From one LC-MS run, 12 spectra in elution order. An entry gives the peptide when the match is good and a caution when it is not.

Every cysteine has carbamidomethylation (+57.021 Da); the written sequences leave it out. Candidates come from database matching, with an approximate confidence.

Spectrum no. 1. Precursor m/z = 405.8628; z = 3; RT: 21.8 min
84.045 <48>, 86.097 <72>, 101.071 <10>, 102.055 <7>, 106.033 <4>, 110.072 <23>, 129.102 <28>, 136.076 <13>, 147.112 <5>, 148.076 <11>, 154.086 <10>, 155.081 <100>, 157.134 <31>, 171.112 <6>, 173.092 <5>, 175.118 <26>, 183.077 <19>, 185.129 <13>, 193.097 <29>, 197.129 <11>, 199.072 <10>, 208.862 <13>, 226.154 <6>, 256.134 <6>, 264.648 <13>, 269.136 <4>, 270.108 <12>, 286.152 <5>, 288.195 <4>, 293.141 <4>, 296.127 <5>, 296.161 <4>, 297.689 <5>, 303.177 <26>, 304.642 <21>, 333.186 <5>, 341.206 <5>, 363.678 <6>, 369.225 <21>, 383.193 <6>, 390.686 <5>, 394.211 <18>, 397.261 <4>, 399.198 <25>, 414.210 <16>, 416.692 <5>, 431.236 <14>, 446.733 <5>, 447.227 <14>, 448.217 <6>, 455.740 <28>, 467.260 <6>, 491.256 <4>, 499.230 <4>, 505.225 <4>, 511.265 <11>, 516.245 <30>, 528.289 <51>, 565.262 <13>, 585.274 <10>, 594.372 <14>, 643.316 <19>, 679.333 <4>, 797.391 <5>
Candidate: no reliable match

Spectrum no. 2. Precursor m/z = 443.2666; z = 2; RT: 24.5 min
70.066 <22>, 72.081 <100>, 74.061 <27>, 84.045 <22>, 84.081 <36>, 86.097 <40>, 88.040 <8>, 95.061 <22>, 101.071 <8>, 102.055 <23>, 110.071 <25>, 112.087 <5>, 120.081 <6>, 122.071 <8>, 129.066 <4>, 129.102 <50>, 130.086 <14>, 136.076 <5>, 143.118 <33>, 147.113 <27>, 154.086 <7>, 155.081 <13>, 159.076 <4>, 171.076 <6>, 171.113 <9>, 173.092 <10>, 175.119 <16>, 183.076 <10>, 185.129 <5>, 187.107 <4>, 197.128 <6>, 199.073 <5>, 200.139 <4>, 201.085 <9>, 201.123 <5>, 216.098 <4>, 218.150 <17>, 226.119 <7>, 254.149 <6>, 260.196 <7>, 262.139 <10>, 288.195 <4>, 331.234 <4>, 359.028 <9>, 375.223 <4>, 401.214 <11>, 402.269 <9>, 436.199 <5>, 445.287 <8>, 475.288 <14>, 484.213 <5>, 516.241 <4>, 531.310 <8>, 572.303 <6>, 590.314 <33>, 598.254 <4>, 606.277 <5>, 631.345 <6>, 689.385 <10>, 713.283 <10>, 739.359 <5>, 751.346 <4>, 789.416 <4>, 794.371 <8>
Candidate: QPKSARAK (0.70); anything else (0.30)
Ion assignments: y1 = 147.113, y2 = 218.150, y4 = 445.287, b2 = 226.119, y1-H2O = 129.102, y1-NH3 = 130.086, y2-H2O = 200.139, y2-NH3 = 201.123, a1 = 101.071, imm P = 70.066, imm Q-NH3 = 84.045, imm K-NH3 = 84.081, imm R-NH3 = 112.087

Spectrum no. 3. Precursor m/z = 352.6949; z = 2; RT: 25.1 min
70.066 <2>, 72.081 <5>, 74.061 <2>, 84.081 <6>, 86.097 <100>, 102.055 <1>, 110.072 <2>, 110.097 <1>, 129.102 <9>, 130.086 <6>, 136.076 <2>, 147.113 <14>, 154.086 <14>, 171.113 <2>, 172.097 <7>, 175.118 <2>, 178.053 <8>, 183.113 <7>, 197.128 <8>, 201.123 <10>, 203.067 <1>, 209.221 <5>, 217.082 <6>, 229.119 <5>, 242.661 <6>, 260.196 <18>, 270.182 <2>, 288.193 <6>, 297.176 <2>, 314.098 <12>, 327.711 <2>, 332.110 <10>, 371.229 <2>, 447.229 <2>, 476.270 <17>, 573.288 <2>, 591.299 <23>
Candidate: not identified

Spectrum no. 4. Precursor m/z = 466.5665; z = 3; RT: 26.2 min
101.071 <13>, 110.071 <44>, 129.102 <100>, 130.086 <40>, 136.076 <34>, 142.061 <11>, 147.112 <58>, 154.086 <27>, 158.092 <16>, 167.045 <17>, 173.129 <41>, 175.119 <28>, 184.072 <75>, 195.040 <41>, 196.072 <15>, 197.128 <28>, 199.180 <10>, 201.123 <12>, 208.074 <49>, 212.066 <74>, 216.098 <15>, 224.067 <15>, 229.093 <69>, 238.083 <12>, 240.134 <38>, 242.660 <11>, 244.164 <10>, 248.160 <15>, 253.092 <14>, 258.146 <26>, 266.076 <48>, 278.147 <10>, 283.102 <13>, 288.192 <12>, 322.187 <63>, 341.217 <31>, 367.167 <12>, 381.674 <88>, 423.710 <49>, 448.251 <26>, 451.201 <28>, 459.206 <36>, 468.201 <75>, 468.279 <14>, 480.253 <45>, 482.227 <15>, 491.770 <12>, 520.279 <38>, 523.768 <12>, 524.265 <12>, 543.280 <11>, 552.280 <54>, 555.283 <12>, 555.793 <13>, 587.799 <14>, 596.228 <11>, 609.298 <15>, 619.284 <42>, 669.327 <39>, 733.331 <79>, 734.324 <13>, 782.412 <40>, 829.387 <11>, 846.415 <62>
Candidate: unassigned

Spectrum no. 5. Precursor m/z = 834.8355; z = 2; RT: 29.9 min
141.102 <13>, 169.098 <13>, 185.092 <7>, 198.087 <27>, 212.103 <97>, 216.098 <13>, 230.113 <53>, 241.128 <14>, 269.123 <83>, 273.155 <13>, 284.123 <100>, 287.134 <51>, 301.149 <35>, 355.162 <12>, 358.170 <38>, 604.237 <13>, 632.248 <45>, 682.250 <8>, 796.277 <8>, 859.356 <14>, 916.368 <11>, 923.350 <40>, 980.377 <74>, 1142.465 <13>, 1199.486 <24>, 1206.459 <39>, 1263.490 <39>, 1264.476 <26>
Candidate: unknown

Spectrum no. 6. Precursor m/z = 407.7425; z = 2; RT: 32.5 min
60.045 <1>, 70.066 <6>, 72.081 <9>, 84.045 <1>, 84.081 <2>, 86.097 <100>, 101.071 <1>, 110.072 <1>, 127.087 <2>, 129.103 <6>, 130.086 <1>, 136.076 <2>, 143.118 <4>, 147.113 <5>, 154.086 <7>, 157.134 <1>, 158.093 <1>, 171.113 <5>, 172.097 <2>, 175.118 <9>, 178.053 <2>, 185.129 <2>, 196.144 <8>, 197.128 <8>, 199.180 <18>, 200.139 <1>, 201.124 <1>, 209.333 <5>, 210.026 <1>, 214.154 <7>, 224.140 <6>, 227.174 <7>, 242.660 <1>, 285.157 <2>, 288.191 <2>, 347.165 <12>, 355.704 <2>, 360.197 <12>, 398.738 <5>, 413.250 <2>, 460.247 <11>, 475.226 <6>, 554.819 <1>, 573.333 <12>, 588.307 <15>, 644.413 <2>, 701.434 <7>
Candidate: LLLDGQR (0.60); anything else (0.40)
Ion assignments: y1 = 175.118, y3 = 360.197, y4 = 475.226, y5 = 588.307, b2 = 227.174, y1-NH3 = 158.093, a2 = 199.180, precursor-H2O++ = 398.738, imm Q-NH3 = 84.045, imm L/I = 86.097, imm Q = 101.071

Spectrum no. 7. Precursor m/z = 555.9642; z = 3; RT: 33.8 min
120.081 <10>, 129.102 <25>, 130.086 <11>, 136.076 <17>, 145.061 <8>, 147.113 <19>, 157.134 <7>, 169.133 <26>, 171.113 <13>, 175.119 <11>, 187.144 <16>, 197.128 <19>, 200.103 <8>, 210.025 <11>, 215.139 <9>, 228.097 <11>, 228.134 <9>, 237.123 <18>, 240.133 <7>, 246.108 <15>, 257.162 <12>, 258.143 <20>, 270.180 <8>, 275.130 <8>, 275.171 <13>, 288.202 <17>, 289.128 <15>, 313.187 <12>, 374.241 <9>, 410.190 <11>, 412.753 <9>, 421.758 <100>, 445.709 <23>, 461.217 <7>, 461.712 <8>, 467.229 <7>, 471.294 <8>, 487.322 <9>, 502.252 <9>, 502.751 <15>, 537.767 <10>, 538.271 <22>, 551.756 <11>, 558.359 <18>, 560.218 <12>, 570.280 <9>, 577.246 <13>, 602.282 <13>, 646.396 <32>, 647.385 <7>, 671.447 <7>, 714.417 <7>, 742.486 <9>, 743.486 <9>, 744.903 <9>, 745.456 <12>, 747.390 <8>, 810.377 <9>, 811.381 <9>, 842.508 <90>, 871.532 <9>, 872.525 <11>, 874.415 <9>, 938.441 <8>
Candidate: unknown

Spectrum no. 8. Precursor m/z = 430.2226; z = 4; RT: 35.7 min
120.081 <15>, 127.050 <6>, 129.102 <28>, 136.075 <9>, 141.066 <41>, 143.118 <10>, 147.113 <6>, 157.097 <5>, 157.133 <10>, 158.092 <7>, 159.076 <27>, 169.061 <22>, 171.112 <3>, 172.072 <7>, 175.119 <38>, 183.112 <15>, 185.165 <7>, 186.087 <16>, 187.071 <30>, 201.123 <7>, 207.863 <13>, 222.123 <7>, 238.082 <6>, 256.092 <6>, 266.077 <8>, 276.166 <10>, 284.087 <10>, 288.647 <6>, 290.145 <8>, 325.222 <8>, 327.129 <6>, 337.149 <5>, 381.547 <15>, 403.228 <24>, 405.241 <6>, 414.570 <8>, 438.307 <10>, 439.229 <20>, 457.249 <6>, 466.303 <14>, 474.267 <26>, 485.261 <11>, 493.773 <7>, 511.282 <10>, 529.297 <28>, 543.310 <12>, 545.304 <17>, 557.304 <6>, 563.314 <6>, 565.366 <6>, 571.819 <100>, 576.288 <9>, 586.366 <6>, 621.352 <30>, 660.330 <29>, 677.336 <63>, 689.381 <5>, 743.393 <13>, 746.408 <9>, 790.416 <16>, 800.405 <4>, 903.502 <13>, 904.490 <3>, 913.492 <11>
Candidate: not identified

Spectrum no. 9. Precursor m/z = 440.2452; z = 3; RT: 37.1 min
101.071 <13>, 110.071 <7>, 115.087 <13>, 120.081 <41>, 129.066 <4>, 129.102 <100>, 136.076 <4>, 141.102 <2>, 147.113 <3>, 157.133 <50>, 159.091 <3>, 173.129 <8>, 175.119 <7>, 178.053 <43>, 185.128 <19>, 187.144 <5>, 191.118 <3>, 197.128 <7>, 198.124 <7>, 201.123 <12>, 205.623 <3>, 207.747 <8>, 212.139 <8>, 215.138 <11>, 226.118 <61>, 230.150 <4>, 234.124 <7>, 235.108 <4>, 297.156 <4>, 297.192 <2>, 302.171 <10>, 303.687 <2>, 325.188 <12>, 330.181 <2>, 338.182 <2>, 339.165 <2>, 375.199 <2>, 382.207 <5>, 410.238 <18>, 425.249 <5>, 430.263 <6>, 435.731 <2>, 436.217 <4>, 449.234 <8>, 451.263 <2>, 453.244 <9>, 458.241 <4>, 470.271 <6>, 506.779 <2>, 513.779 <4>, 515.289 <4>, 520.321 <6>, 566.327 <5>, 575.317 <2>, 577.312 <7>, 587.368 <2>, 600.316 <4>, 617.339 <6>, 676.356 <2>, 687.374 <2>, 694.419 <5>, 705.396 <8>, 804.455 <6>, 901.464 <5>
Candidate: no peptide assigned

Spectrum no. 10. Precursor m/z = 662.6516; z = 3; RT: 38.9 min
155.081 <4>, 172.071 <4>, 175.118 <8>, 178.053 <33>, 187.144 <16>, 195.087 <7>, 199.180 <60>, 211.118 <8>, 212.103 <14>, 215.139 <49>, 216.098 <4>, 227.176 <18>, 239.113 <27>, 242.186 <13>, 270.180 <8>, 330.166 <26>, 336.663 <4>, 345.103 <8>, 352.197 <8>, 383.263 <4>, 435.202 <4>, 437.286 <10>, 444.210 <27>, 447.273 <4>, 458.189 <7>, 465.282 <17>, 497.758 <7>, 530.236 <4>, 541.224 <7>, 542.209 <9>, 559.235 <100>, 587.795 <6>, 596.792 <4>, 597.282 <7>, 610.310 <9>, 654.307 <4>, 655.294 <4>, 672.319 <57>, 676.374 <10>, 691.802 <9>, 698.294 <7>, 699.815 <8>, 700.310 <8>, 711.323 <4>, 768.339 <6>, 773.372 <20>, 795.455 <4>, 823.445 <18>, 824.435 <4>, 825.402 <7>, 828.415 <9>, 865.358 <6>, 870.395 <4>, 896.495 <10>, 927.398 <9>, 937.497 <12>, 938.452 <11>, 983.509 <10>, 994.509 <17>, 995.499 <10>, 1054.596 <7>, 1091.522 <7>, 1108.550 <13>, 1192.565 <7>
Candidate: not identified

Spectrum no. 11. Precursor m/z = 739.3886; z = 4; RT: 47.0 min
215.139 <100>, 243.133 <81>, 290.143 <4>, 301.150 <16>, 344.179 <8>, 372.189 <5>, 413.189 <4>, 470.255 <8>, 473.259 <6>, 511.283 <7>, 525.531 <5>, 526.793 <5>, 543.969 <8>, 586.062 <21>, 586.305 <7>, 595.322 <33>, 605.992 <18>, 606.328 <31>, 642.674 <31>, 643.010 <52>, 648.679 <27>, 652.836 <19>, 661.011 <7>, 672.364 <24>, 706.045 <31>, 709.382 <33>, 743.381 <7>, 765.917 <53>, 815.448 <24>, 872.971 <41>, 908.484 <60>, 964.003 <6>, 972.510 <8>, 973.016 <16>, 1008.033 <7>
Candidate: none found

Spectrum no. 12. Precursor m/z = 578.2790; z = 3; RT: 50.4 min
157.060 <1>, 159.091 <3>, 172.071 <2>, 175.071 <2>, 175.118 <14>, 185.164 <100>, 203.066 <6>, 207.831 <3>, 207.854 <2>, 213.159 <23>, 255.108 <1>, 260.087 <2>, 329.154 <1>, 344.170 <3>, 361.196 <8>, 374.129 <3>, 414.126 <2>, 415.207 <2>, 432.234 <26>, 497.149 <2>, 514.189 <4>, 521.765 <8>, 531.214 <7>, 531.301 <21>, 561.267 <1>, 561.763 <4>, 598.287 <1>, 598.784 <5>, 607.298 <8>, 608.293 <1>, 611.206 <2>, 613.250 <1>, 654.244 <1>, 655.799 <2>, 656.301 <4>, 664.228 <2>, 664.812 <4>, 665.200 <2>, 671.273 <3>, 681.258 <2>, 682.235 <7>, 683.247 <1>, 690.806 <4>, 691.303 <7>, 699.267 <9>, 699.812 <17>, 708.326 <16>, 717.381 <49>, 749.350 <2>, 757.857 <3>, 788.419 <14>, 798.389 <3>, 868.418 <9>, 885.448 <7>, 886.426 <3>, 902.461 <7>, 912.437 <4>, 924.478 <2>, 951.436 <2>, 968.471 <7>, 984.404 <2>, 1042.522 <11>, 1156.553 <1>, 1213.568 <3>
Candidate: no confident match

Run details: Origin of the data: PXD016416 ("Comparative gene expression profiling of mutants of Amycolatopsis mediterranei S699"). This one is from Amycolatopsis mediterranei S699. enzyme=trypsin. Acquisition instrument: Q Exactive.